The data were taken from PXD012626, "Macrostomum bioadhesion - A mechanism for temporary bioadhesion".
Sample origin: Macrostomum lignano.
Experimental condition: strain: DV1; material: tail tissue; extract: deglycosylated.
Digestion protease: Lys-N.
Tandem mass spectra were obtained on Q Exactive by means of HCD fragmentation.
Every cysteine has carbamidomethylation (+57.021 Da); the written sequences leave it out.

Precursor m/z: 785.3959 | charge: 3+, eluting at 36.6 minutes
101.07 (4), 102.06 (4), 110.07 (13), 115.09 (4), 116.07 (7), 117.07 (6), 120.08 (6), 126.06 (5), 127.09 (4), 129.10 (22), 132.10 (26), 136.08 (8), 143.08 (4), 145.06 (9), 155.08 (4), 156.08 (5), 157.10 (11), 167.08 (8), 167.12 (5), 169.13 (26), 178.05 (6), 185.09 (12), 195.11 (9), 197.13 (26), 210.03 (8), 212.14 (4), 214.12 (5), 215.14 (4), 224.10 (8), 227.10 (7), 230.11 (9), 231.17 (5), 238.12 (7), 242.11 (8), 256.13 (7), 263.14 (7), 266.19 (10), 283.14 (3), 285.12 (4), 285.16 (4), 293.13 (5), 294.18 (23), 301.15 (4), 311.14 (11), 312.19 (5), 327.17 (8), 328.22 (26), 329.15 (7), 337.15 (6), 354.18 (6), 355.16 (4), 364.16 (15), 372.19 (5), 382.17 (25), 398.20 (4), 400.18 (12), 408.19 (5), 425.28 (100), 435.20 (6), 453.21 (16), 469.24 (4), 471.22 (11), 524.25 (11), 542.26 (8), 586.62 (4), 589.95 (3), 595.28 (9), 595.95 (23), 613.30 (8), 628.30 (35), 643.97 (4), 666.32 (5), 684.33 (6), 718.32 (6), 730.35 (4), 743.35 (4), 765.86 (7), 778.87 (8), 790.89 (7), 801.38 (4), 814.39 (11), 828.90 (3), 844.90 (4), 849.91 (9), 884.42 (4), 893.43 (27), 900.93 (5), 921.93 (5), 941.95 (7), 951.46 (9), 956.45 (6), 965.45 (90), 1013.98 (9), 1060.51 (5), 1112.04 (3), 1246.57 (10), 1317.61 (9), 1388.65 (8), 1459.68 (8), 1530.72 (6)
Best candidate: SGPSAAAAAGEKVDRPDGYEPPVL (very strong)
Elemental formula: C102H160N28O36
Calculated monoisotopic mass: 2353.1550 Da
Mass error: +4.6 ppm
Order taken from the database: S1-G2, G10-D17, G18-Y19
Peak labels:
* 102.06 = immonium E
* 115.09 = int. AA-CO
* 117.07 = a2
* 127.09 = int. GP-CO
* 132.10 = y1
* 136.08 = immonium Y
* 143.08 = int. AA
* 145.06 = b2
* 155.08 = int. GP
* 157.10 = int. PS-CO
* 167.08 = int. PS-H2O
* 167.12 = int. PP-CO
* 169.13 = int. PV-CO
* 185.09 = int. PS
* 195.11 = int. PP
* 197.13 = int. PV
* 214.12 = a3
* 224.10 = b3-H2O
* 227.10 = int. EP
* 230.11 = int. SAA
* 231.17 = y2
* 238.12 = int. PSA-H2O
* 242.11 = b3
* 256.13 = int. PSA
* 285.16 = int. AAAA
* 294.18 = int. PPV
* 301.15 = a4
* 311.14 = b4-H2O
* 327.17 = int. PSAA
* 328.22 = y3
* 329.15 = b4
* 372.19 = a5
* 382.17 = b5-H2O
* 398.20 = int. PSAAA
* 400.18 = b5
* 425.28 = y4
* 453.21 = b6-H2O
* 469.24 = int. PSAAAA
* 471.22 = b6
* 524.25 = b7-H2O
* 542.26 = b7
* 595.28 = b8-H2O
* 613.30 = b8
* 666.32 = b9-H2O
* 684.33 = b9
* 790.89 = b17++
* 900.93 = b19++
* 956.45 = b20-H2O++
* 965.45 = b20++
* 1013.98 = b21++
* 1112.04 = b23++